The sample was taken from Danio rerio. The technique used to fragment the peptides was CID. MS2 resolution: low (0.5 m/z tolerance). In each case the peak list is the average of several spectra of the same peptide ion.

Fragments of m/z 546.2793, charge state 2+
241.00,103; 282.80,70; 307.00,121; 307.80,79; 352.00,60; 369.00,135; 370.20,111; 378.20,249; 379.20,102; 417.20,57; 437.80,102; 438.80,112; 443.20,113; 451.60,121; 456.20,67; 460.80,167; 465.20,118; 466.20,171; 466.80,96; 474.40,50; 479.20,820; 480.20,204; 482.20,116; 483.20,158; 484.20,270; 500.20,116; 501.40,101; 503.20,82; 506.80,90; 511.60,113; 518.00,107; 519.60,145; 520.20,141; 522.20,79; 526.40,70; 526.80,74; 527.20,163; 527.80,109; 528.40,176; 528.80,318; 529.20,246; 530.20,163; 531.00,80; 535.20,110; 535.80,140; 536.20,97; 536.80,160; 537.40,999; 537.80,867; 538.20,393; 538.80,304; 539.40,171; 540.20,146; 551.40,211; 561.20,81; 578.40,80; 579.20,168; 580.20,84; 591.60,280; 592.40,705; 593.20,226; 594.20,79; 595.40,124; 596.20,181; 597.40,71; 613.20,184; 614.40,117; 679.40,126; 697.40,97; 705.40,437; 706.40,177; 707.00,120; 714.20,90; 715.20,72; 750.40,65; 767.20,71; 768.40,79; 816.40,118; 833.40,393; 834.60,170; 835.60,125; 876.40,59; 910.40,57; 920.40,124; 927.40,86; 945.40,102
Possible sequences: {"NGSQILTAC(cam)K": "99%"}
Modifications: carbamidomethylation on C9 | Elemental formula: C44H78N14O16S | Monoisotopic mass: 1090.5441 Da | Intensity explained: 37% | Cleavages seen: 8 of 9
Peaks accounted for: 241.00 -> b3-H2O, 307.00 -> y2, 378.20 -> y3, 417.20 -> y7++, 460.80 -> y8++, 479.20 -> y4, 480.20 -> y4 M+1, 482.20 -> b5-H2O, 483.20 -> b5-NH3, 500.20 -> b5, 537.40 -> parent-H2O++, 592.40 -> y5, 705.40 -> y6, 706.40 -> y6 M+1, 768.40 -> b8-NH3, 816.40 -> y7-NH3, 833.40 -> y7, 834.60 -> y7 M+1, 920.40 -> y8, 927.40 -> b9-H2O, 945.40 -> b9